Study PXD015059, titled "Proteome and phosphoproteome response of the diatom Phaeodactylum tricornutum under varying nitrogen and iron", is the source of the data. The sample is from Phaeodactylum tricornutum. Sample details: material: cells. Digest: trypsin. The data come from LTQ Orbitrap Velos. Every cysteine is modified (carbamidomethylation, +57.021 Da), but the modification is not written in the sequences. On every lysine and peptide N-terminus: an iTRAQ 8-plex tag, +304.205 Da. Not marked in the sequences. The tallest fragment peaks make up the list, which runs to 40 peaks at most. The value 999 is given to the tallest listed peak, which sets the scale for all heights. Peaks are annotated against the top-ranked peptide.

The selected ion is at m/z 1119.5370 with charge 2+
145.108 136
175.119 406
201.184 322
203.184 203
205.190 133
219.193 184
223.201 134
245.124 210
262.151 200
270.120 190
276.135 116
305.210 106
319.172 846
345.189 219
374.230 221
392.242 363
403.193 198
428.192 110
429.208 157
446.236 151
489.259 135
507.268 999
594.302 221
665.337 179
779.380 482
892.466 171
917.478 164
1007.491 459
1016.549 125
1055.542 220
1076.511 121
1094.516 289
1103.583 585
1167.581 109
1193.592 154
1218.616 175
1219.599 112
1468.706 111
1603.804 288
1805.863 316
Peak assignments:
- 175.119: y1+
- 245.124: y2-NH3+
- 262.151: y2+
- 276.135: int. FQ
- 305.210: cleaved tag
- 345.189: y3-CH4SO+
- 392.242: b1+
- 446.236: y4-CH4SO+
- 489.259: b2-H2O+
- 507.268: b2+
- 594.302: b3+
- 665.337: b4+
- 779.380: b5+
- 892.466: b6+
- 1007.491: b7+
- 1076.511: b8-H2O+
- 1094.516: b8+
- 1167.581: y10-CH4SO+
- 1193.592: b9+
- 1468.706: b11+
Assignment: SDSANLDSVFQLM(+15.99)TM(+15.99)SR
Estimated confidence: firm, 99%
Competing matches: none found
Modified residues: oxidation on M13 and oxidation on M15 | Theoretical neutral mass: 2237.0611 Da | Error: -0.7 ppm | Bond coverage: 12 of 16 | Protein match: glutamate synthase (ferredoxin) (PHATRDRAFT_56605, B7FPU3) | Protein positions: 387-403 | Taxon: Phaeodactylum tricornutum | Neutral mass: 2237.059 Da